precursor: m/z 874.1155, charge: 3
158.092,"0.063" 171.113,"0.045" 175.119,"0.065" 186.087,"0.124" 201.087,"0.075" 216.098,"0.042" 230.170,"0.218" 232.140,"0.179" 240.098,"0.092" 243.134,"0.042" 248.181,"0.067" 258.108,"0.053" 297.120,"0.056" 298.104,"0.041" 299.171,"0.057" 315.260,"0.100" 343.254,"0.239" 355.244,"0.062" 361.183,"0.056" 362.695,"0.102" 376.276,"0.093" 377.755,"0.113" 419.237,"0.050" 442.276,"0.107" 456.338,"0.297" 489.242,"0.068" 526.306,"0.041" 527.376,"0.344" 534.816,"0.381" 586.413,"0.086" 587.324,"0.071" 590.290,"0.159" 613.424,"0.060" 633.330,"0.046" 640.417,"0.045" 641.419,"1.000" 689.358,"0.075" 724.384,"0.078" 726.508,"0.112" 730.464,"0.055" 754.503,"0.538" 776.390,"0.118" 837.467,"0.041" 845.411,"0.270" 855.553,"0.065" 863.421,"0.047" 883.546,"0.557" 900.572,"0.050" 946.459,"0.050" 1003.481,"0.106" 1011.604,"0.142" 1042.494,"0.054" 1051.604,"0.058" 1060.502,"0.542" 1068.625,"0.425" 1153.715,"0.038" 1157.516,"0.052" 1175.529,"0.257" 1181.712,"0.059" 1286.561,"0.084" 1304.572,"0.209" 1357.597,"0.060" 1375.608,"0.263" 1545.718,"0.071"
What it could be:
* [TMT6plex]-ILANLEQGLAEDGGM[Oxidation]SSVTQEGR	0.90
Molecular formula: C105[13C]4H183N30[15N]O41S; Cleavages seen: 17 of 22; Protein match: Trafficking protein particle complex subunit 12 (TRAPPC12, Q8WVT3); Neutral mass: 2619.325 Da
Fragment annotation: 641.419 b4+; 883.546 b6+; 1060.502 y11-CH4SO+; 754.503 b5+; 1068.625 b8+; 527.376 b3+; 456.338 b2+; 845.411 y8-H2O+; 1375.608 y14-CH4SO+; 1175.529 y12-CH4SO+; 343.254 b1+; 230.170 cleaved tag; 1304.572 y13-CH4SO+; 232.140 y2+; 590.290 y5+; 1011.604 b7+; 186.087 int AN; 776.390 y7+; 726.508 a5+; 1003.481 y10-CH4SO+; 315.260 a1+; 240.098 int EQ-H2O; 689.358 y6+; 201.087 int AE; 1545.718 y16-CH4SO+; 489.242 y4+; 855.553 a6+; 175.119 y1+; 158.092 y1-NH3+; 613.424 a4+; 1181.712 b9+; 1051.604 b8-NH3+; 299.171 int LAN; 361.183 y3+; 258.108 int EQ; 946.459 y9-CH4SO+; 863.421 y8+; 171.113 int GL; 243.134 int LE; 1153.715 a9+

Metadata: This sample is of Homo sapiens origin. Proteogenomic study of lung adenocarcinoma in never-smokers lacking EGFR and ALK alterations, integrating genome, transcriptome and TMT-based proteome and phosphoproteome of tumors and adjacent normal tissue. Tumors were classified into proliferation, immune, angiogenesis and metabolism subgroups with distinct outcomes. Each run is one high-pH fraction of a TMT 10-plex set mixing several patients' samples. Recorded for this sample: material: lung tissue; clinical group: never-smoker lung adenocarcinoma without EGFR or ALK alteration; extract: tryptic peptides, high-pH reversed-phase fraction, global proteome; fraction: 18. Proteolytic enzyme: trypsin. The spectra come from Q Exactive, and fragmentation was by HCD.